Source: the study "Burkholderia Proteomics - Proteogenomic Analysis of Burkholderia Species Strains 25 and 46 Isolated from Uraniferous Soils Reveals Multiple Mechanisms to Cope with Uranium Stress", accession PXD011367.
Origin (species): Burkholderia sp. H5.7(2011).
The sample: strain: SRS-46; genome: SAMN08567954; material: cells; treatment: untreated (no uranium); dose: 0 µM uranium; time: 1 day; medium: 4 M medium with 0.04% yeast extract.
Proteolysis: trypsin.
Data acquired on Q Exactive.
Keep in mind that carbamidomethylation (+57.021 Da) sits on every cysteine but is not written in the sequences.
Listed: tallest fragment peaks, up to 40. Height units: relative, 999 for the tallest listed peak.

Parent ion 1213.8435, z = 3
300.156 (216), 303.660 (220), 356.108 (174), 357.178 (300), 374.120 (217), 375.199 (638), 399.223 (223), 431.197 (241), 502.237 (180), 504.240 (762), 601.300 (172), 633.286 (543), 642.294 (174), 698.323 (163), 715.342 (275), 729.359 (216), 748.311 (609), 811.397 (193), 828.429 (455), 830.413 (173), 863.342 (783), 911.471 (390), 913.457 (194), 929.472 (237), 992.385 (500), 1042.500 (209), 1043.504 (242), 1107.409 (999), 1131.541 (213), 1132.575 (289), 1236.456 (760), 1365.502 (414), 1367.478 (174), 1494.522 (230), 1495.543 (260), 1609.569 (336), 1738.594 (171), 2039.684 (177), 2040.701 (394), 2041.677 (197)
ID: VAVEMANLTMALDQLGDEEDEEEDEDDEEERA (98%)
Modified residues: none; Molecular formula: C145H227N37O68S2; Calculated monoisotopic mass: 3638.4884 Da; Precursor error: +5.6 ppm; Bonds covered: 19 of 31; Protein match: 6,7-dimethyl-8-ribityllumazine synthase (ribH, A0A105PJ05); Precursor neutral mass: 3638.509 Da
Interpreted peaks: 300.156 internal AVE, 356.108 internal DEE-H2O, 357.178 internal LDQ, 374.120 internal DEE, 375.199 y3, 399.223 b4, 431.197 internal AVEM, 504.240 y4, 601.300 b6, 633.286 y5, 698.323 b7-NH3, 715.342 b7, 748.311 y6, 811.397 b8-NH3, 828.429 b8, 863.342 y7, 911.471 b9-H2O, 929.472 b9, 992.385 y8, 1042.500 b10-H2O, 1043.504 b10-NH3, 1107.409 y9, 1131.541 b11, 1236.456 y10, 1365.502 y11, 1494.522 y12, 1609.569 y13, 1738.594 y14, 2039.684 y17, 2040.701 y17+i